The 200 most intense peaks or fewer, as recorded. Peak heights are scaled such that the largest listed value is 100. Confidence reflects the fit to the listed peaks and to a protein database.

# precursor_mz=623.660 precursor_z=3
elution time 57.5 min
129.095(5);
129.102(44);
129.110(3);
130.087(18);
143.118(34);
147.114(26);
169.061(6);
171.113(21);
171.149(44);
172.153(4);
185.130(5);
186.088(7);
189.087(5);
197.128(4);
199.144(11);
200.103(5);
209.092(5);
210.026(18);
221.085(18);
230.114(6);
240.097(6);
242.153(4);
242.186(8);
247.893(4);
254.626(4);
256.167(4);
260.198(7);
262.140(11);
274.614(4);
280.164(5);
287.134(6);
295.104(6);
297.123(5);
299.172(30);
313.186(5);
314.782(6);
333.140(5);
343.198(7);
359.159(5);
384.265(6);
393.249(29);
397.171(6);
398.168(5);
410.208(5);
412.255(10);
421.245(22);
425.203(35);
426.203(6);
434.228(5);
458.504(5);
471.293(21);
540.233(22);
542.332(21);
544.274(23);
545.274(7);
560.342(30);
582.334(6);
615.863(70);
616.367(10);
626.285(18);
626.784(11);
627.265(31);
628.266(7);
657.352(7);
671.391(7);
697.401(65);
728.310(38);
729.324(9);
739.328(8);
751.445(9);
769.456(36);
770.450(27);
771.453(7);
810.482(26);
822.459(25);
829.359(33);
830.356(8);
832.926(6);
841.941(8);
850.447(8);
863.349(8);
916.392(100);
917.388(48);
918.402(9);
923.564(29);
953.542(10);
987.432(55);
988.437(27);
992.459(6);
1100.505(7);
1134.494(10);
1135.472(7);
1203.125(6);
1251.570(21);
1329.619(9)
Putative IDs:
* VAQIKTQIASTTSDYDK (prob. 0.99)
PTMs: none | Molecular formula: C80H133N21O30 | Monoisotopic mass: 1867.9527 Da | Species: Helicobacter pylori | Measured neutral mass: 1867.958 Da | Order taken from the database: V1-A2, T6-Q7
Fragment ions: 147.114 = y1; 262.140 = y2; 425.203 = y3; 540.233 = y4; 627.265 = y5; 728.310 = y6; 829.359 = y7; 916.392 = y8; 987.432 = y9; 1100.505 = y10; 1329.619 = y12; 171.113 = b2; 299.172 = b3; 412.255 = b4; 769.456 = b7; 129.102 = y1-H2O; 130.087 = y1-NH3; 751.445 = b7-H2O; 143.118 = a2; 313.186 = internal AQI; 343.198 = internal TQI; 471.293 = internal QIKT; 426.203 = y3 isotope; 628.266 = y5 isotope; 830.356 = y7 isotope; 917.388 = y8 isotope; 988.437 = y9 isotope

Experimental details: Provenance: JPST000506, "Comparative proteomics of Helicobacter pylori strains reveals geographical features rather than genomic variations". Protease: trypsin.